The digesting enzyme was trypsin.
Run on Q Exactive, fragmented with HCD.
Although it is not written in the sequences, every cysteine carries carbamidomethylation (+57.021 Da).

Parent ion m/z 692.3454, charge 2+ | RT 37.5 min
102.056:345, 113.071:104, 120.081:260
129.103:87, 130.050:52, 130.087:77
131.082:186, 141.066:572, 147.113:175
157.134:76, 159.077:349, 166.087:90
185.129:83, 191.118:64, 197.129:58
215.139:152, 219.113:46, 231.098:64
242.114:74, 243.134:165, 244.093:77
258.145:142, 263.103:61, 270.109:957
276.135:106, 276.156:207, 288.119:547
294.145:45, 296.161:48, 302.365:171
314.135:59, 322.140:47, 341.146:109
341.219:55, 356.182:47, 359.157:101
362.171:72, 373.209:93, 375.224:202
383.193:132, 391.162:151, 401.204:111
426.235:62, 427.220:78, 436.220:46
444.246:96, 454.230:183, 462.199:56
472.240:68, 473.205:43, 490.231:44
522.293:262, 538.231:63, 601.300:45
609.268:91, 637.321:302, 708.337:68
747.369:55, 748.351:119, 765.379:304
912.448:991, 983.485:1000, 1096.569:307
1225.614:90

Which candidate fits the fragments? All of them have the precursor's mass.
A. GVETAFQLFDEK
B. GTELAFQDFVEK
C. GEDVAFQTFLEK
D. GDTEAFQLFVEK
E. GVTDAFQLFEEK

Answer: B, GTELAFQDFVEK. Count of matched b and y ions: 2 for A, 16 for B, 2 for C, 4 for D and 3 for E.

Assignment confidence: secure, 99%
What each peak is: [(983.49, "y(8)"), (912.45, "y(7)"), (270.11, "b(3)-H2O"), (141.07, "b(2)-H2O"), (288.12, "b(3)"), (159.08, "b(2)"), (102.06, "imm. E"), (1096.57, "y(9)"), (765.38, "y(6)"), (637.32, "y(5)"), (522.29, "y(4)"), (120.08, "imm. F"), (276.16, "y(2)"), (375.22, "y(3)"), (131.08, "a(2)"), (454.23, "b(5)-H2O"), (147.11, "y(1)"), (243.13, "internal-EL"), (215.14, "internal-EL-CO"), (391.16, "internal-FQD"), (258.15, "y(2)-H2O"), (383.19, "y(6)^2+"), (748.35, "y(6)-NH3"), (401.20, "b(4)"), (276.14, "internal-FQ"), (444.25, "a(5)"), (373.21, "a(4)"), (1225.61, "y(10)"), (129.10, "y(1)-H2O"), (185.13, "internal-LA"), (244.09, "internal-QD"), (130.09, "y(1)-NH3"), (157.13, "internal-LA-CO"), (362.17, "internal-DFV"), (472.24, "b(5)"), (191.12, "internal-AF-CO"), (231.10, "internal-TE"), (538.23, "internal-FQDF"), (263.10, "internal-DF"), (462.20, "internal-AFQD"), (747.37, "b(7)"), (219.11, "internal-AF"), (601.30, "b(6)-H2O"), (490.23, "internal-QDFV")]